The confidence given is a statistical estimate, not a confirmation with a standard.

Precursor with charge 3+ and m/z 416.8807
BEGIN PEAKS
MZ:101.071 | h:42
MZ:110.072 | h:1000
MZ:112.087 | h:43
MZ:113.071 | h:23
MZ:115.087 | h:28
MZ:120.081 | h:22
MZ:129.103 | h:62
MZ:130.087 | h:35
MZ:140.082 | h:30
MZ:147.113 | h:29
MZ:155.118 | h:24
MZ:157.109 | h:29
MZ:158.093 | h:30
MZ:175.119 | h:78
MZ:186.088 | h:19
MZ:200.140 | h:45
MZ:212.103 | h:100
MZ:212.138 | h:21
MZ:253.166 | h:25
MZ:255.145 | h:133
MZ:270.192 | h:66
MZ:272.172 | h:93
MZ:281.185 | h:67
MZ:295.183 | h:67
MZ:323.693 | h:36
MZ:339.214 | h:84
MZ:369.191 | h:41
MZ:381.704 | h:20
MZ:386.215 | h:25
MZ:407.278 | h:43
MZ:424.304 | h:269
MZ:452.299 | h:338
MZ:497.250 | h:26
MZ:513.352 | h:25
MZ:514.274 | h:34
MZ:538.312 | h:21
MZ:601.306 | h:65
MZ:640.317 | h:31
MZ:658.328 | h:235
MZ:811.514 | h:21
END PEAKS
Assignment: ARSAQSGAASQSK (high)
Modifications: none; Theoretical neutral mass: 1247.6218 Da; Explained intensity: 20%; Backbone bonds with an ion: 6 of 12; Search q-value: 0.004; Source protein: S-adenosylmethionine-dependent methyltransferase-like protein (NCU00486, Q7RWU1); Organism: Neurospora crassa
Assigned peaks: 658.328: b7 | 601.306: b6 | 129.103: y1-H2O | 112.087: imm(R-NH3) | 101.071: imm(Q) | 369.191: b4-NH3 | 130.087: y1-NH3 | 514.274: b5 | 640.317: b7-H2O | 158.093: b3²⁺ | 147.113: y1 | 497.250: b5-NH3 | 386.215: b4

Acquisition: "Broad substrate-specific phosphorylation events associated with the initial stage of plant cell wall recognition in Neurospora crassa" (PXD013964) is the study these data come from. The sample was prepared from Neurospora crassa. Conditions of this sample: strain: FGSC 2489; genotype: wild type; medium: Vogel's salts, pre-grown on 2% sucrose; treatment: D-galacturonic acid + L-rhamnose; dose: 1 mM each; time: 2 minute; extract: IMAC phosphopeptide enrichment. The digestion used trypsin. For these measurements the instrument was Q Exactive.